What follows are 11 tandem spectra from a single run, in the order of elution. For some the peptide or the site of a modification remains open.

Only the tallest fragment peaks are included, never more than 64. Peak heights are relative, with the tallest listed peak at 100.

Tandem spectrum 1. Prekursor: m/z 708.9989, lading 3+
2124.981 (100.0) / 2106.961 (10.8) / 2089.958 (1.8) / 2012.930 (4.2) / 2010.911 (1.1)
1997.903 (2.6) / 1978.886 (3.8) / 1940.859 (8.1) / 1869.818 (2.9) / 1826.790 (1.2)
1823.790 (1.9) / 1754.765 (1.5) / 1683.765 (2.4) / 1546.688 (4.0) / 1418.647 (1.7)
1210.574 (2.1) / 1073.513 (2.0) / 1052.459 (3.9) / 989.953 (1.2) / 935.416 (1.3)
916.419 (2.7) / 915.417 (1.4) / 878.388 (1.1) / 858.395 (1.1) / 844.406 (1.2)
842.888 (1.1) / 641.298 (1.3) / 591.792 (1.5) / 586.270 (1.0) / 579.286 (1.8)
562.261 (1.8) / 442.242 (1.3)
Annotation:
2124.981 p
1940.859 y20
1546.688 y16
1052.459 y10
1978.886 b21
1869.818 y19
1683.765 b18
1210.574 b13
1073.513 b12
1823.790 b20-H2O
579.286 b6
562.261 y11 2+
1418.647 y14
1754.765 b19
915.417 y9
935.416 y19 2+
641.298 y13 2+
442.242 y4
989.953 b21 2+
844.406 b9
858.395 y8
Interpretation: LAADAHGAHGTAHGESAEASHK, probability 99%

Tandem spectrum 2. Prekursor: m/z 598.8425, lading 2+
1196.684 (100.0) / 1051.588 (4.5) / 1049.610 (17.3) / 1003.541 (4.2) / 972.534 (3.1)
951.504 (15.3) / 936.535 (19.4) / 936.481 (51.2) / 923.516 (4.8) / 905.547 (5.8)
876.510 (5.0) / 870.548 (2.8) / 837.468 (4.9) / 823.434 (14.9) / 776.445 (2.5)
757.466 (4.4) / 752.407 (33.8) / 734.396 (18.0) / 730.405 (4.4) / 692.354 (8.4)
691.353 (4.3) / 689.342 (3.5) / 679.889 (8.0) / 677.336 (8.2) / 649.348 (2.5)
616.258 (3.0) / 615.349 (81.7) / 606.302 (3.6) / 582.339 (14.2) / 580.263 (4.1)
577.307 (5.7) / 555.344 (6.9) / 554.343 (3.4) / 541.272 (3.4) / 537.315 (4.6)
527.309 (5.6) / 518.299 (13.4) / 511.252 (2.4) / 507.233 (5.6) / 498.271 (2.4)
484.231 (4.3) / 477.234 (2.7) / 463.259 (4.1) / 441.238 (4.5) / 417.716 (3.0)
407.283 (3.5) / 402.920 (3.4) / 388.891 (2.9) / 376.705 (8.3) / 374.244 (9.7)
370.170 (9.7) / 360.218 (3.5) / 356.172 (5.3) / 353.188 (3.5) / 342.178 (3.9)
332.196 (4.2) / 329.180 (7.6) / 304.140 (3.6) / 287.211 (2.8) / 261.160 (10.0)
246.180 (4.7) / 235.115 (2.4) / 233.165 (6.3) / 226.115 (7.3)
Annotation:
1196.684 p
615.349 y6
752.407 y7
936.535 y9
734.396 y7-H2O
1049.610 y10
951.504 b9
823.434 y8
582.339 b5
518.299 y5
261.160 b2
374.244 b3
370.170 int PSAN
376.705 y7 2+
233.165 a2
837.468 b8
923.516 a9
246.180 y2
360.218 y3
554.343 a5
Interpretation: FIIAHPSANVK, probability 99%

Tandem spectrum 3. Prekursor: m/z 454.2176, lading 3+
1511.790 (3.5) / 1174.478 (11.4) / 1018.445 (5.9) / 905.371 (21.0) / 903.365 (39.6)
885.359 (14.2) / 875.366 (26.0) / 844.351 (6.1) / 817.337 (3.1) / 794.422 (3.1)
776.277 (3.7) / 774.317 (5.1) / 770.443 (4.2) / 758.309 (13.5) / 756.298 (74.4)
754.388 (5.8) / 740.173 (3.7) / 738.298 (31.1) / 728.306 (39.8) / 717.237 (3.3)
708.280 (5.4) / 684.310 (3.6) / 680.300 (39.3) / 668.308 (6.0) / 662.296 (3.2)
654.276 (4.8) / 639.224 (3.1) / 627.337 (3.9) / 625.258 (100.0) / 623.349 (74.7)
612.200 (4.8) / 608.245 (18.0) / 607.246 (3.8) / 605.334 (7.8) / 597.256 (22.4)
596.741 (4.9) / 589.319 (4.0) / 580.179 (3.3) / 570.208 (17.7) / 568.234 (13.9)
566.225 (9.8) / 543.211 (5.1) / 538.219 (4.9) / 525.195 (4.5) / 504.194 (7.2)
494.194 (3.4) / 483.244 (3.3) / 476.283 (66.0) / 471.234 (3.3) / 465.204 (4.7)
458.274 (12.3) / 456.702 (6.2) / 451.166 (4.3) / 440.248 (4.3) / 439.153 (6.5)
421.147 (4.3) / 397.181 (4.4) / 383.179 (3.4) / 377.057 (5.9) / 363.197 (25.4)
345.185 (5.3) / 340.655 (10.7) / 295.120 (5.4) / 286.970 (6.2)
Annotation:
623.349 y5
476.283 y4
738.298 b7
363.197 y3
885.359 b8
458.274 y4-H2O
605.334 y5-H2O
439.153 int HEDG
754.388 y6
295.120 b6-H2O 2+
345.185 y3-H2O
451.166 int DGMF
607.246 b6
Interpretation: S[Dehydrated]VHEDGMFLTSR, probability 10% / SVHED[Dehydrated]GMFLTSR, probability 5% / SVHE[Dehydrated]DGMFLTSR, probability 5%
The doubt is over which residue is modified.

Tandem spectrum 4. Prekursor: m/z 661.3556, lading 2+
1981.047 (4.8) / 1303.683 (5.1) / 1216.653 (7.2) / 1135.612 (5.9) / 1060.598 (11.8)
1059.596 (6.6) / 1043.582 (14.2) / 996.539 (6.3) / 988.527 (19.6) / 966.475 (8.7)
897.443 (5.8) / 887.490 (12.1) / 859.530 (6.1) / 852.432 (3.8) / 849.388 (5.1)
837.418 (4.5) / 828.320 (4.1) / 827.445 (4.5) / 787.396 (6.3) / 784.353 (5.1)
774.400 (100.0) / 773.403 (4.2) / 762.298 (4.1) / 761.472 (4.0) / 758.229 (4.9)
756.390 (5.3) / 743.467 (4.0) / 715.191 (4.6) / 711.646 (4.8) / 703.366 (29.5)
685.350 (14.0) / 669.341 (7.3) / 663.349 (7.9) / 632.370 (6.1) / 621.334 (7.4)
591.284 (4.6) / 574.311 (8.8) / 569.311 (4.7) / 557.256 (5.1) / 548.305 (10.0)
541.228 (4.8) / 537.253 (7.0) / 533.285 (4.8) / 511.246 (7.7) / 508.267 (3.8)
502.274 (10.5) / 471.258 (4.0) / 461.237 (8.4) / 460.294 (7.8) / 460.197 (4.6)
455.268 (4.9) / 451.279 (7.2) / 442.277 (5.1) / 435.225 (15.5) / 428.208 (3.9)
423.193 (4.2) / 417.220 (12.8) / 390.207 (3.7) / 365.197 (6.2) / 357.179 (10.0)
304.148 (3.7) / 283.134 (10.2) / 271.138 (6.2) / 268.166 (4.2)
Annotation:
774.400 y7
703.366 y6
988.527 y9
435.225 b4
685.350 y6-H2O
417.220 b4-H2O
887.490 y8
357.179 int N[Deamidated]QI
548.305 b5
574.311 y5
1135.612 y10
756.390 y7-H2O
Interpretation: VSFTIAEN[Deamidated]QIAK, probability 60% / VSFTIAENQ[Deamidated]IAK, probability 35%
The doubt is over which residue is modified.

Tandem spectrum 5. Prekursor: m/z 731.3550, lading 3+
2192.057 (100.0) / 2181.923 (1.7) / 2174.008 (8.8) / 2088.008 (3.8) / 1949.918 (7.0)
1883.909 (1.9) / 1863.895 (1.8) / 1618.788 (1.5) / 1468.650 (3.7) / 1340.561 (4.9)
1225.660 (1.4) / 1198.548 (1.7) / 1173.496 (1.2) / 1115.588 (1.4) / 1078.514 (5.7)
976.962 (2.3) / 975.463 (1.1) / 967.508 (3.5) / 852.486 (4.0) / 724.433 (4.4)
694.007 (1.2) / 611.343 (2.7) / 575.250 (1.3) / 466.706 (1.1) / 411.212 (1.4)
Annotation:
2192.057 p
1949.918 y17
1340.561 b11
724.433 y6
852.486 y8
1468.650 b13
967.508 y9
611.343 y5
1618.788 y14
975.463 y17 2+
Interpretation: NKSEDKNDFFN[Deamidated]GALSLTYK, probability 85% / NKSEDKN[Deamidated]DFFNGALSLTYK, probability 5%
The doubt is over which residue is modified.

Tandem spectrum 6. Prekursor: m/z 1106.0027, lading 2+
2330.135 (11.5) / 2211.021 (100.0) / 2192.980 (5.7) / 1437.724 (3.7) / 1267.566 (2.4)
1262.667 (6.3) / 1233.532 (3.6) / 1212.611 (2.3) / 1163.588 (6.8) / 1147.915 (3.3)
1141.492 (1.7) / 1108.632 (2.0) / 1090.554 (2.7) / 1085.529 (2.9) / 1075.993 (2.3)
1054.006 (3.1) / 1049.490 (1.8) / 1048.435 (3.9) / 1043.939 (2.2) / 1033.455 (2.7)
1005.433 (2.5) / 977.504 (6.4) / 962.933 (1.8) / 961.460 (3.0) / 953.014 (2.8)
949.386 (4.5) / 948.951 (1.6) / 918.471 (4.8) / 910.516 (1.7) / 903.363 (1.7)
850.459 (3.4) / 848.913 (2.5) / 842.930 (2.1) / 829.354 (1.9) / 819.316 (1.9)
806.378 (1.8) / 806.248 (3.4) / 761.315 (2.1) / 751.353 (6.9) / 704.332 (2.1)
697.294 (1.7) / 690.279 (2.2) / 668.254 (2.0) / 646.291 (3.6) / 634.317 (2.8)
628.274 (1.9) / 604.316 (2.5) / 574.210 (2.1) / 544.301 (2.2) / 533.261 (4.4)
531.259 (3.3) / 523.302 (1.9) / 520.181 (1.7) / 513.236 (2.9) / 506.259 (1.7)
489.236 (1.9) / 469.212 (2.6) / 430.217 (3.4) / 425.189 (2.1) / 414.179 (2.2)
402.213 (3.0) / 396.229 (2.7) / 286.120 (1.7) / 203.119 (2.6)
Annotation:
2211.021 p
1163.588 y11
1262.667 y12
949.386 b9
533.261 y5
1048.435 b10
1233.532 b12
646.291 b6
430.217 b4
850.459 y8
531.259 b5
961.460 y9-NH3
604.316 y6
761.315 b7
628.274 b6-H2O
Interpretation: AMNLTDDGMVGQQVFAGEATR, probability 90%

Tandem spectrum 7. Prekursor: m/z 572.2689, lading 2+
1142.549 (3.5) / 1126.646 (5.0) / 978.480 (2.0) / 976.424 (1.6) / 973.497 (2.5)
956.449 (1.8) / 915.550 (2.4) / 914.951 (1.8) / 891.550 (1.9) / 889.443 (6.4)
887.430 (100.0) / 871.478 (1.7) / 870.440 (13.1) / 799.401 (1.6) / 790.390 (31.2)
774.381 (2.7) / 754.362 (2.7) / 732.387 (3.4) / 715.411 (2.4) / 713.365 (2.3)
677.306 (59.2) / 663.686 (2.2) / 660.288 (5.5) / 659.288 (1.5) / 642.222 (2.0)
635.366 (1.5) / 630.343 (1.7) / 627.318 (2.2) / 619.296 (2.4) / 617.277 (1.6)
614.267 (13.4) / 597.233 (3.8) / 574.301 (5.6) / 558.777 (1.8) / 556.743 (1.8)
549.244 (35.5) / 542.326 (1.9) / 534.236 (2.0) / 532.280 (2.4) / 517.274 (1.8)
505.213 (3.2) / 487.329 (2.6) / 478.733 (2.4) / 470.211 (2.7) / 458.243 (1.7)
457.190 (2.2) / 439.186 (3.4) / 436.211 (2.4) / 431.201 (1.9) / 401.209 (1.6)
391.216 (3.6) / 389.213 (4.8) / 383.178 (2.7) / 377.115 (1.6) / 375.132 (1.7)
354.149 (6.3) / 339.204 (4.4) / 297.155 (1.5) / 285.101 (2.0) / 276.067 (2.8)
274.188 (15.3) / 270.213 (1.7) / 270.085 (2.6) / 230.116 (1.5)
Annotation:
677.306 y5
549.244 y4
790.390 y6
274.188 y2
354.149 b3
389.213 y3
339.204 int PLQ
276.067 int C[Carbamidomethyl]D
375.132 int C[Carbamidomethyl]DV
659.288 y5-H2O
Interpretation: C[Pyro-carbamidomethyl]LPLQC[Carbamidomethyl]DVR, probability 75%

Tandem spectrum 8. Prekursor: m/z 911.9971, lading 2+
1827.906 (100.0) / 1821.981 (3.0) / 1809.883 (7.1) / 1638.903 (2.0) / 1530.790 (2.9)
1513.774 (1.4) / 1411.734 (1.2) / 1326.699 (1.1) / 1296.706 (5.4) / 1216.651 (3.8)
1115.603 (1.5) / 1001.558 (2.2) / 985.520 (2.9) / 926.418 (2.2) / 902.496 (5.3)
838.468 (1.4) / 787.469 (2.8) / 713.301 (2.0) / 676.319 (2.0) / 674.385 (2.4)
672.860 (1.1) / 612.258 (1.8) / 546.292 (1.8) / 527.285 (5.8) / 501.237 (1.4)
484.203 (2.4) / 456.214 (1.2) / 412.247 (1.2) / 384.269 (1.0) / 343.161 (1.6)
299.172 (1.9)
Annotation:
527.285 b5
1296.706 y12
985.520 y9
676.319 y6
299.172 b3
838.468 b8
1411.734 y13
Interpretation: AINLDPLTPVIETDPSK, probability 90%

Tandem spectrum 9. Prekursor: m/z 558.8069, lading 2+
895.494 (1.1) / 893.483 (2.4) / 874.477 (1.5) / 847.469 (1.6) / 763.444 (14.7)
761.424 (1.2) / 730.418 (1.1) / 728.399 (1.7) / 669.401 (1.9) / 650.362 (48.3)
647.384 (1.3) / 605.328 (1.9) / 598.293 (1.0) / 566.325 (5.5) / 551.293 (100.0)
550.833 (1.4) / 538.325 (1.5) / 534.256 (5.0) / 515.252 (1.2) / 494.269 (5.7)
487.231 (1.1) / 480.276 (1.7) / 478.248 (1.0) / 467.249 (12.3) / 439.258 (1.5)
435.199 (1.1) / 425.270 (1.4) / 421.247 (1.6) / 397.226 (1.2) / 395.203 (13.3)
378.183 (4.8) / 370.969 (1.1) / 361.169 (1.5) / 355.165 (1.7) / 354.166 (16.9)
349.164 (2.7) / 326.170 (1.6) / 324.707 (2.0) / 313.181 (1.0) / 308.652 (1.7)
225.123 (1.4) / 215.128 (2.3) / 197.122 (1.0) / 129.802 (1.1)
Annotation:
551.293 y5
650.362 y6
354.166 b3
763.444 y7
395.203 y3
467.249 b4
494.269 y4
605.328 b6-H2O
326.170 a3
439.258 a4
874.477 y8
225.123 b2-H2O
761.424 b8-H2O
Interpretation: ELE[Dehydrated]LVGVGYR, probability 55% / E[Dehydrated]LELVGVGYR, probability 35%
The doubt is over which residue is modified.

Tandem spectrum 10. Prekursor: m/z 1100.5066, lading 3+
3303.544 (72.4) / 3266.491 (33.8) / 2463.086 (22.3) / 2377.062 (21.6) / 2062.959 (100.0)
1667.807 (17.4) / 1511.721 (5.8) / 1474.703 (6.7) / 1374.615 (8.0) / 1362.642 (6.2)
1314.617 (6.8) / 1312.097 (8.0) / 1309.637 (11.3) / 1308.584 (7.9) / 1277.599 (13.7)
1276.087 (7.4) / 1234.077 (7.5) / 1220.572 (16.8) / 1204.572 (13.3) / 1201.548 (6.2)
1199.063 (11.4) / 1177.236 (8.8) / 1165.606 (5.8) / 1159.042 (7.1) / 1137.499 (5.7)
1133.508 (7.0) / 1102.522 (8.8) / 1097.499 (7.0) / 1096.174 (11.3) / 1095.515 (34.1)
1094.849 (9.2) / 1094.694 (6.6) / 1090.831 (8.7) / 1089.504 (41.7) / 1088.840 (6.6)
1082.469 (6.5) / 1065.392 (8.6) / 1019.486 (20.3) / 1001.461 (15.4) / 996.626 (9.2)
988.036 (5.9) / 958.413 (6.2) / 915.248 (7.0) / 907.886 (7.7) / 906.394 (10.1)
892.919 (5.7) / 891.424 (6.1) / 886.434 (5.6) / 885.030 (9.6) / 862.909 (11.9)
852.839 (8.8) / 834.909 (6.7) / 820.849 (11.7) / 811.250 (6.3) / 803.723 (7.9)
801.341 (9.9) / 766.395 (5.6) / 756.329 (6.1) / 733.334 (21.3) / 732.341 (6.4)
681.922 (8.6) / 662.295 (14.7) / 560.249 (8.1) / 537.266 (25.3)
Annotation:
1089.504 b11-NH3
537.266 y5
2463.086 y24-NH3
1019.486 b10
1220.572 b12
1001.461 b10-H2O
906.394 b9
801.341 b8-H2O
560.249 b5
732.341 b7
Interpretation: GYNPQTASSLSNPNAGGPFDPLESNM[Oxidation]VEFGGK selected as M+1, probability 10% / GYNPQTASSLSNPNAGGP[Oxidation]FDPLESNMVEFGGK selected as M+1, probability 10% / GYNPQTASSLSNPNAGGPFDP[Oxidation]LESNMVEFGGK selected as M+1, probability 10% / GYNPQTASSLSNP[Oxidation]NAGGPFDPLESNMVEFGGK selected as M+1, probability 10%
The doubt is over which residue is modified.

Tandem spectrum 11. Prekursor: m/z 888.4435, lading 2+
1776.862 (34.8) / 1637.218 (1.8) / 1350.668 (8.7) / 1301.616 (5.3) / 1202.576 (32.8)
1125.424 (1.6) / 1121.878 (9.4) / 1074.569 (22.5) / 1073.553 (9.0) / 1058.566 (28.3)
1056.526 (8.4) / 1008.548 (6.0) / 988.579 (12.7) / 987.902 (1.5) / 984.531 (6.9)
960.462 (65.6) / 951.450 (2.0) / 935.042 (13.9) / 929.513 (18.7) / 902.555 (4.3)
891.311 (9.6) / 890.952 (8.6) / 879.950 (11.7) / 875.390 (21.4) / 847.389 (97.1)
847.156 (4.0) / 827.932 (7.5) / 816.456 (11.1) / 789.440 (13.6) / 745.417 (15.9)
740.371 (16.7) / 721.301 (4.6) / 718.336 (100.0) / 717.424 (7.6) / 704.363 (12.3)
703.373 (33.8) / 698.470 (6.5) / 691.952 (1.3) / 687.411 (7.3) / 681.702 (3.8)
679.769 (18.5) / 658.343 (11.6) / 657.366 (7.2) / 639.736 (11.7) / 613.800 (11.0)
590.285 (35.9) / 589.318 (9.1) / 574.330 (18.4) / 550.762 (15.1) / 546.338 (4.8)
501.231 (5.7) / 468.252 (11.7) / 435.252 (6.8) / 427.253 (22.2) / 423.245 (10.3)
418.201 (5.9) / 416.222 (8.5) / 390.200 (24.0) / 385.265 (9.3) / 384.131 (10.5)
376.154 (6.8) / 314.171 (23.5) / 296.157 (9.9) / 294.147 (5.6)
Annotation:
718.336 b7
847.389 b8
960.462 b9
703.373 y6
1058.566 y9
879.950 p-NH3 2+
816.456 y7
1073.553 b10
Interpretation: HHAGSVEELLQIQSDL, probability 55%

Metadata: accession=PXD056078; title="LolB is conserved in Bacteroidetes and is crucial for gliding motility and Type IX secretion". The sample comes from Flavobacterium johnsoniae. The proteins had been digested by trypsin. Which instrument? timsTOF Pro.